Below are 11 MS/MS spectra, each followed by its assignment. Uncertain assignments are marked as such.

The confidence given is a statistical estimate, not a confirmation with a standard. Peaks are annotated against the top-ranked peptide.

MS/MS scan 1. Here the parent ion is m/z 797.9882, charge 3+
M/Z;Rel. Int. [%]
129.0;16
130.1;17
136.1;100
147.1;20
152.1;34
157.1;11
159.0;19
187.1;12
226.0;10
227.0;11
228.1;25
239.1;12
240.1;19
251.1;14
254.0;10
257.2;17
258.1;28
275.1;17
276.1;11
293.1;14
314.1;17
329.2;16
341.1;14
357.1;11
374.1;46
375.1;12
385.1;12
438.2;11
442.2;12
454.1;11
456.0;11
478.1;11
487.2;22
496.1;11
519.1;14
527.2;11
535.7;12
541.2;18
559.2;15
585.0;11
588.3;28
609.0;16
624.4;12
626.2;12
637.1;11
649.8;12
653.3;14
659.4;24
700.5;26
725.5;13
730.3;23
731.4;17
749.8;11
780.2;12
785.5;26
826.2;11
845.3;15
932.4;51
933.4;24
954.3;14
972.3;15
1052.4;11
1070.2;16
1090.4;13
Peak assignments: 147.1 is y1 +K, 275.1 is y2 +Q, 374.1 is y3 +V, 487.2 is y4 +I, 588.3 is y5 +T, 659.4 is y6 +A, 730.3 is y7 +A, 845.3 is y8 +D, 932.4 is y9 +S, 159.0 is b2 +TG, 527.2 is b9^2, 129.0 is y1-H2O, 258.1 is y2-NH3, 228.1 is b3-H3PO4, 496.1 is b5-H3PO4, 478.1 is b9-H3PO4^2, 535.7 is b10-H3PO4^2, 725.5 is b13-H3PO4^2, 136.1 is immonium Y, 375.1 is y3 iso1, 933.4 is y9 iso1
Top hit: TGS[+79.9663]TS[+79.9663]SKEDDYESDAATIVQK
Chance of being right: 55%
Alternative assignments: TGST[+79.9663]S[+79.9663]SKEDDYESDAATIVQK (15%); TGS[+79.9663]T[+79.9663]SSKEDDYESDAATIVQK (10%); T[+79.9663]GSTS[+79.9663]SKEDDYESDAATIVQK (5%)
Positional isomers that this scan does not fully resolve.

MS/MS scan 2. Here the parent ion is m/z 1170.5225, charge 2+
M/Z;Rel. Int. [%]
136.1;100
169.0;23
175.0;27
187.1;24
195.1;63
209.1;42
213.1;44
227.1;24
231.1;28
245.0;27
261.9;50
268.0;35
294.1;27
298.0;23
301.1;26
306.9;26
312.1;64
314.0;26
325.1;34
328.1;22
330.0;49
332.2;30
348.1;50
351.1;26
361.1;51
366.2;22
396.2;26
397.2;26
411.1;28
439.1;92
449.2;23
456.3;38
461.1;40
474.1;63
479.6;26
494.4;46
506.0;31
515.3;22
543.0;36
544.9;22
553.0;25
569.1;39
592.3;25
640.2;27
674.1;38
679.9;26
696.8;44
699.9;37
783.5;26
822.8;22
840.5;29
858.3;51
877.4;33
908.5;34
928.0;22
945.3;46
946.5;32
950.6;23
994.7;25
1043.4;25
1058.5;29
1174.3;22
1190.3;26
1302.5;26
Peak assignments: none
Top hit: none found

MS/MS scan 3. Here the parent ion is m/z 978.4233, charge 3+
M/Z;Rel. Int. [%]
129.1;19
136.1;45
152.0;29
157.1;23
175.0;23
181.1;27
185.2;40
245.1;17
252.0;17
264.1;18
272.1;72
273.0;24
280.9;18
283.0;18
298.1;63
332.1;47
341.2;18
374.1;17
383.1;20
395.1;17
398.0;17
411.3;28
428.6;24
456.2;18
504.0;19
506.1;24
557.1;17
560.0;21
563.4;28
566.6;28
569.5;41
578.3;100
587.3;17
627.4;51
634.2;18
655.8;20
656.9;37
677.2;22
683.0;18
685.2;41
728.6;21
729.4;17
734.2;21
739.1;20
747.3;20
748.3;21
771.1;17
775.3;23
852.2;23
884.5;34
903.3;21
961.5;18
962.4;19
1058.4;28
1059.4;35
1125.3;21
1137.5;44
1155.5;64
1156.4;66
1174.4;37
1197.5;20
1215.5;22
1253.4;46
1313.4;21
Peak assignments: 175.0 is y1 +R, 272.1 is y2 +P, 1059.4 is y8, 1156.4 is y9 +P, 1253.4 is y10 +P, 627.4 is y10^2, 852.2 is y14^2, 185.2 is b2 +SP, 298.1 is b3 +L, 411.3 is b4 +L, 341.2 is y3-H3PO4, 685.2 is y6-H3PO4, 578.3 is y10-H3PO4^2, 775.3 is b8-H3PO4, 157.1 is y1-H2O or a2, 1155.5 is y10-H3PO4 or b22-H3PO4^2, 136.1 is immonium Y
Top hit: SPLLSAS[+79.9663]HSGNVT[+79.9663]PTAPPYLQESS[+79.9663]PR
Chance of being right: 20%
Alternative assignments: SPLLS[+79.9663]ASHSGNVT[+79.9663]PTAPPYLQESS[+79.9663]PR (20%); SPLLSASHS[+79.9663]GNVT[+79.9663]PTAPPYLQESS[+79.9663]PR (20%); SPLLSAS[+79.9663]HS[+79.9663]GNVTPTAPPYLQESS[+79.9663]PR (10%)
Positional isomers that this scan does not fully resolve.

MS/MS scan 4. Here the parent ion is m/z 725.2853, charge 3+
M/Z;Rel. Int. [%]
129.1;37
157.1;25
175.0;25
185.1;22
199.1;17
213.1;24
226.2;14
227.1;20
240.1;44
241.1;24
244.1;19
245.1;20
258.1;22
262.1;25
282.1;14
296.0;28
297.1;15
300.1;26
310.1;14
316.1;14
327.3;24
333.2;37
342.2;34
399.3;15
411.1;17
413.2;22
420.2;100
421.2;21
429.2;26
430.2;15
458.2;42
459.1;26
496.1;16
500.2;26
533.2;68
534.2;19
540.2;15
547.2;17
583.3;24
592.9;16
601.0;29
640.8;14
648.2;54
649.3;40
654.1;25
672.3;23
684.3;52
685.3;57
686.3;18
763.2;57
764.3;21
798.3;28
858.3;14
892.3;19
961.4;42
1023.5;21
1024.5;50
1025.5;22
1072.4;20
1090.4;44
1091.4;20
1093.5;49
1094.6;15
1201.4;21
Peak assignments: 175.0 is y1 +R, 262.1 is y2 +S, 333.2 is y3 +A, 420.2 is y4 +S, 533.2 is y5 +L, 648.2 is y6 +D, 763.2 is y7 +D, 892.3 is y8 +E, 185.1 is b2 +SP, 300.1 is b3 +D, 429.2 is b4 +E, 500.2 is b5 +A, 672.3 is b7 +TA, 858.3 is b9 +AD, 244.1 is y2-H2O, 316.1 is y3-NH3, 961.4 is y9-H3PO4, 1090.4 is y10-H3PO4, 282.1 is b3-H2O, 411.1 is b4-H2O, 583.3 is b6-H2O, 654.1 is b7-H2O, 592.9 is b12-H3PO4^2, 157.1 is a2 or y1-H2O, 421.2 is y4 iso1, 534.2 is y5 iso1, 764.3 is y7 iso1, 1091.4 is y10-H3PO4 iso1
Top hit: SPDEATAADQES[+79.9663]EDDLSASR
Chance of being right: 98%
Theoretical neutral mass: 2172.8332 Da

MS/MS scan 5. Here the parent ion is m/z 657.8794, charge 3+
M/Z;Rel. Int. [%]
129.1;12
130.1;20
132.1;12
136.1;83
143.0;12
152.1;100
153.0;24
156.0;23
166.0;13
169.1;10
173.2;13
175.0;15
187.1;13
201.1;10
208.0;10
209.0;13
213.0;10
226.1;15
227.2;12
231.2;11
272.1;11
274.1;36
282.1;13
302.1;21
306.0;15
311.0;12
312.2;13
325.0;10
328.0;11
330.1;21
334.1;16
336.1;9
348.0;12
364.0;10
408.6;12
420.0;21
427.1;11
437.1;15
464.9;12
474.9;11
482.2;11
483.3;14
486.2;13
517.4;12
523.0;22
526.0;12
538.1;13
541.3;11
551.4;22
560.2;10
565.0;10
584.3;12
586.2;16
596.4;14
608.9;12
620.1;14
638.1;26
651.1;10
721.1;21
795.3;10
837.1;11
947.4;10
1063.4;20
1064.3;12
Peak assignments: none
Top hit: unassigned

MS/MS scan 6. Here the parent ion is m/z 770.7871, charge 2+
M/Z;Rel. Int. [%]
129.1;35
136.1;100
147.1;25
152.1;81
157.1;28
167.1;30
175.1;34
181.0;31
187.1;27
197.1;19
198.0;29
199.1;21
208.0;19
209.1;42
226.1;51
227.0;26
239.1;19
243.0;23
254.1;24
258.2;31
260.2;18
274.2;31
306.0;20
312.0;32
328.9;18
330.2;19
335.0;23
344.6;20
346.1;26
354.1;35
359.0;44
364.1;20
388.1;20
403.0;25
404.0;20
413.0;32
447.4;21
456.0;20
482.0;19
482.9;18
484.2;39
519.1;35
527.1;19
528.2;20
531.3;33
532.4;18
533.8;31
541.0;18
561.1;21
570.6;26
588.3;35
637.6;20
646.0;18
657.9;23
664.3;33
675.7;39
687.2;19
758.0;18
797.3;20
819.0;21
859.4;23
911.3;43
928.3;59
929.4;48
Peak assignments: none
Top hit: no peptide assigned

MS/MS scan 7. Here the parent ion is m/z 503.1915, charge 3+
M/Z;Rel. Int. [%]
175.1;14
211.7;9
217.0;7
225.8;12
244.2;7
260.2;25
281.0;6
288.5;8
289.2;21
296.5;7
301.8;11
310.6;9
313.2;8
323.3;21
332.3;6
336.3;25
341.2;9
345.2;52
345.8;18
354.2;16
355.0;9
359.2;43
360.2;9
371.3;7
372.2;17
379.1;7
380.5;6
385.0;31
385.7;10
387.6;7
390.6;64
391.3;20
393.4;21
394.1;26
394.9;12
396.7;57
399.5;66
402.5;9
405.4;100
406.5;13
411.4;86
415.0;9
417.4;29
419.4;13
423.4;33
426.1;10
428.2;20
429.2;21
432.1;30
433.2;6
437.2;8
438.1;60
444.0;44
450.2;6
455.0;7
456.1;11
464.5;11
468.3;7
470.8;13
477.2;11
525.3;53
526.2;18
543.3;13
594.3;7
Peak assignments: 175.1 is y1 +R, 359.2 is y3 +PS, 399.5 is y9^3, 313.2 is b2 +RR, 450.2 is b3 +H, 225.8 is b3^2, 244.2 is y2-H2O, 428.2 is y4-H3PO4, 260.2 is b4-H3PO4^2, 310.6 is b5-H3PO4^2, 470.8 is p-H3PO4^3, 360.2 is y3 iso1
Top hit: RRHS[+79.9663]TS[+79.9663]PS[+79.9663]PSR
Chance of being right: 70%
Alternative assignments: RRHST[+79.9663]S[+79.9663]PS[+79.9663]PSR (15%)
Positional isomers that this scan does not fully resolve.

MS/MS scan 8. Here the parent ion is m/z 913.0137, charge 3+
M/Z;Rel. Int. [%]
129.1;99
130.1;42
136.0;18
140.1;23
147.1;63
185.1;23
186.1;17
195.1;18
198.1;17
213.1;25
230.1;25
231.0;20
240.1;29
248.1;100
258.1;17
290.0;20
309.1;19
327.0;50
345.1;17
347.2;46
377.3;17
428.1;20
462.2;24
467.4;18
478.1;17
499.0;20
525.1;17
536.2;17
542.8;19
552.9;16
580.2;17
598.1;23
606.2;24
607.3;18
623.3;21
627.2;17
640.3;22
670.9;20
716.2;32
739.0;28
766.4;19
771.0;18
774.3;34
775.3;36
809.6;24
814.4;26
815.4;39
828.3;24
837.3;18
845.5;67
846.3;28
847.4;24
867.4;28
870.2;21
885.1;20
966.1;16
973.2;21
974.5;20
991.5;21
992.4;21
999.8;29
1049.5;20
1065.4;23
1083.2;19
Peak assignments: none
Top hit: no confident match

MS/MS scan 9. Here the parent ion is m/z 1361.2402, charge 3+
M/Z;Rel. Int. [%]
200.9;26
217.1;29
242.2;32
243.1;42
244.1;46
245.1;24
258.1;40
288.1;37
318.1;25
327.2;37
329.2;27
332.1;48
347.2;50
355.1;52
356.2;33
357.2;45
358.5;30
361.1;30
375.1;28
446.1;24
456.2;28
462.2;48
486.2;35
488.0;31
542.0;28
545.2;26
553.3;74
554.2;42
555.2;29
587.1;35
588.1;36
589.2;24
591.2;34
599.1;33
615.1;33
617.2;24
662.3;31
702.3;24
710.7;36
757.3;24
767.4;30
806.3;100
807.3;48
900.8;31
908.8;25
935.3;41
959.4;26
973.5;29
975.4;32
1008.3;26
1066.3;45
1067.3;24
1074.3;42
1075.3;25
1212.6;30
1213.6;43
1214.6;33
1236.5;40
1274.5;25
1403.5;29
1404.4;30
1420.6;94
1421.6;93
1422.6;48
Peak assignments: none
Top hit: none found

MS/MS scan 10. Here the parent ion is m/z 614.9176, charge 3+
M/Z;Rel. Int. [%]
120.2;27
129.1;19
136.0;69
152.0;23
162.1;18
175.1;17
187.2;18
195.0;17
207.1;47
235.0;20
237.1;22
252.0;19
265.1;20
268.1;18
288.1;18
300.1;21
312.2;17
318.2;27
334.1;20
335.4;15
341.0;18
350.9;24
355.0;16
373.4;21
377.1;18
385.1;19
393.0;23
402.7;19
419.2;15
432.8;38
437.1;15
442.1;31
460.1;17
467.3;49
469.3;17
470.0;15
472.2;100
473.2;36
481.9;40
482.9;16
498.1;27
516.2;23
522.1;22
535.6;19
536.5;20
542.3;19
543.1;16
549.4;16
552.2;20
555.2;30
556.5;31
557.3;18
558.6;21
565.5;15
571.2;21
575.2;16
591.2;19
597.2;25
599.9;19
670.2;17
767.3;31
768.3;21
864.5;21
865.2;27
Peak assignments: 175.1 is y1 +R, 288.1 is y2 +L, 472.2 is y4 +PS, 865.2 is y7 +PDT[+79.9663], 481.9 is y8^2 +P, 565.5 is y9^2 +S[+79.9663], 235.0 is b2 +FS, 555.2 is y5-H3PO4, 864.5 is y8-H3PO4, 318.2 is b3-H2O, 207.1 is a2, 136.0 is immonium Y, 473.2 is y4 iso1
Top hit: FSTYSQS[+79.9663]PPDT[+79.9663]PSLR
Chance of being right: 75%
Alternative assignments: FSTYS[+79.9663]QSPPDT[+79.9663]PSLR (10%); FST[+79.9663]YSQSPPDT[+79.9663]PSLR (5%)
Positional isomers that this scan does not fully resolve.

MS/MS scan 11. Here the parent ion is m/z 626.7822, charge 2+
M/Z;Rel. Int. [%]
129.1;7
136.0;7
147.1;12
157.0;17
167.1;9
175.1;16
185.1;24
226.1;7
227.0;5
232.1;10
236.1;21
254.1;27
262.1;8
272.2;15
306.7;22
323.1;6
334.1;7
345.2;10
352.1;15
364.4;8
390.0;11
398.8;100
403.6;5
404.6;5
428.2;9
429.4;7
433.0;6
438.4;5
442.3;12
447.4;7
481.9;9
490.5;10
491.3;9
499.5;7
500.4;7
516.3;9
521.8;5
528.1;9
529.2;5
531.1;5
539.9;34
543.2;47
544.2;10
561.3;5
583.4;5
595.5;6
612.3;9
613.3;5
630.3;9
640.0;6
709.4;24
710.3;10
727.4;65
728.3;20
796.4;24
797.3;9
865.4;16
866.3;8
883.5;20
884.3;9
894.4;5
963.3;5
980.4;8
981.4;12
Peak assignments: 232.1 is y2 +GR, 345.2 is y3 +L, 543.2 is y5 +PT, 630.3 is y6 +S, 727.4 is y7 +P, 364.4 is y7^2, 894.4 is y8 +S[+79.9663], 981.4 is y9 +S, 539.9 is y10^2 +P, 583.4 is y11^2 +S, 272.2 is b3 +SSP, 796.4 is y8-H3PO4, 398.8 is y8-H3PO4^2, 883.5 is y9-H3PO4, 963.3 is y9-H2O, 442.3 is y9-H3PO4^2, 254.1 is b3-H2O, 428.2 is b5-H3PO4, 147.1 is a2, 157.0 is b2-H2O or y1-H2O, 175.1 is b2 or y1, 612.3 is y6-H2O or b7-H3PO4, 709.4 is b8-H3PO4 or y7-H2O, 544.2 is y5 iso1, 728.3 is y7 iso1, 797.3 is y8-H3PO4 iso1, 884.3 is y9-H3PO4 iso1
Top hit: SSPSS[+79.9663]PSPTLGR
Chance of being right: 90%
Alternative assignments: SSPSSPS[+79.9663]PTLGR (5%)
Positional isomers that this scan does not fully resolve.
Theoretical neutral mass: 1251.5496 Da

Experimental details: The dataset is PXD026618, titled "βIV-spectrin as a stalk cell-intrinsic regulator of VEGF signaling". The sample was prepared from Mus musculus. These spectra were measured on Orbitrap Fusion Lumos. Fragment m/z values are accurate only to about 0.5.